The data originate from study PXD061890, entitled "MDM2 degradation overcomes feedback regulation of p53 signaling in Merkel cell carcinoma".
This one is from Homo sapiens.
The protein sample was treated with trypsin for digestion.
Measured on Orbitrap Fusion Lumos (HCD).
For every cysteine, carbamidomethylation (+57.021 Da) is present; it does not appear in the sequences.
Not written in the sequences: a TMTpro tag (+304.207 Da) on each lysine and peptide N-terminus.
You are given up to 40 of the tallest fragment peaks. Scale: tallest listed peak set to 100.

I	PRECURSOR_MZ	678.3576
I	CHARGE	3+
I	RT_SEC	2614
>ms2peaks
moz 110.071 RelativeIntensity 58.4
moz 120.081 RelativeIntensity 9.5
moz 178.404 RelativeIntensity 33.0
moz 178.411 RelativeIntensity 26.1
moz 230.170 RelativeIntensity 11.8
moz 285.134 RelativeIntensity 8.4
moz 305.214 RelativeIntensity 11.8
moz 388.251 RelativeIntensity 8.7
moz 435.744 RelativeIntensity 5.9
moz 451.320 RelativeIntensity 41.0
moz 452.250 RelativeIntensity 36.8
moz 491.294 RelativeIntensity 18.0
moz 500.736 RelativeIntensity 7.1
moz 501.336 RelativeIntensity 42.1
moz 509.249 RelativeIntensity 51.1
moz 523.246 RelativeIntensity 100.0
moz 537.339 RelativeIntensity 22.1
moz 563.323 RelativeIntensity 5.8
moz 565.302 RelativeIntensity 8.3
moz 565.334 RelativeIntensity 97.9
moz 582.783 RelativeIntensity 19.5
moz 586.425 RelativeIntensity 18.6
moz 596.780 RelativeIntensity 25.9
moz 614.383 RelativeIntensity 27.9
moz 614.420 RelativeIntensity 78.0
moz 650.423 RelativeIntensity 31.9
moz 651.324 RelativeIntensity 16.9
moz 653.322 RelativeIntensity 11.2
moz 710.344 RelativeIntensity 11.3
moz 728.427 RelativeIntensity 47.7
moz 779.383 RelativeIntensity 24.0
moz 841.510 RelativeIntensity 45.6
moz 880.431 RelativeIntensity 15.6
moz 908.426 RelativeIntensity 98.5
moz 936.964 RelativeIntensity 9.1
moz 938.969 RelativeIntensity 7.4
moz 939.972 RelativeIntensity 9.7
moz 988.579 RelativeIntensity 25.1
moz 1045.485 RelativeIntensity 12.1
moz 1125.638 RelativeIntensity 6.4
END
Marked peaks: 451.320 is y1 | 614.383 is y2 | 728.427 is y3 | 841.510 is y4 | 988.579 is y5 | 1125.638 is y6 | 563.323 is y6^2 | 491.294 is b1 | 651.324 is b2 | 779.383 is b3 | 908.426 is b4 | 1045.485 is b5 | 523.246 is b5^2 | 596.780 is b6^2 | 653.322 is b7^2 | 710.344 is b8^2 | 880.431 is a4 | 285.134 is int HF | 110.071 is imm(H) | 120.081 is imm(F) | 305.214 is intact tag
Top candidate: WCQEHFLNYK 0.99
PTMs: only the fixed ones | Mass error: +1.2 ppm | Explained intensity: 54% | Bond coverage: 9 of 9 | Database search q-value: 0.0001 | Protein match: Probable ATP-dependent RNA helicase DHX35 (DHX35, Q9H5Z1) | Taxon: Homo sapiens | Measured neutral mass: 2032.051 Da | Order not shown by the fragments: none